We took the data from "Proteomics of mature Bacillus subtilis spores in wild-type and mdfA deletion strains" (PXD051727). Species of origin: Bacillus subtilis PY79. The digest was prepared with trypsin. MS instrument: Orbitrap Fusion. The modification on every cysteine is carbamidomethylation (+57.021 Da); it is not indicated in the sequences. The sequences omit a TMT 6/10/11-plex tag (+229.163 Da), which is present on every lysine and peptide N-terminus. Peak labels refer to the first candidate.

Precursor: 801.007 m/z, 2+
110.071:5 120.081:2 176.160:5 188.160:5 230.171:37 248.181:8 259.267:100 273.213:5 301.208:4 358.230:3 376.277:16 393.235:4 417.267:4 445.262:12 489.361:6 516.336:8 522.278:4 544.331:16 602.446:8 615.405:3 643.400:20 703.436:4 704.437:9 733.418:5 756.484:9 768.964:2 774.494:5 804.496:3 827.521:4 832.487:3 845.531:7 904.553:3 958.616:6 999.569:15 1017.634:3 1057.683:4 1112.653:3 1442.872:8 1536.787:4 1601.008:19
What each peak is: 376.277 = y1+; 489.361 = y2+; 602.446 = y3+; 774.494 = y5+; 845.531 = y6+; 958.616 = y7+; 1057.683 = y8+; 301.208 = b1+; 358.230 = b2+; 445.262 = b3+; 544.331 = b4+; 643.400 = b5+; 756.484 = b6+; 827.521 = b7+; 999.569 = b9+; 1112.653 = b10+; 273.213 = a1+; 417.267 = a3+; 516.336 = a4+; 615.405 = a5+; 1601.008 = p+; 230.171 = whole tag
Best hit: AGSVVIAGDILK [high]
Chemical formula: C67[13C]8H131N15[15N]2O20
Calculated monoisotopic mass: 1599.9965 Da
Share of listed intensity explained: 55%
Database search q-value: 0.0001
Protein: Glycerol-3-phosphate acyltransferase (plsY, Q45064)
Position in protein: 52-63
Precursor neutral mass: 1599.999 Da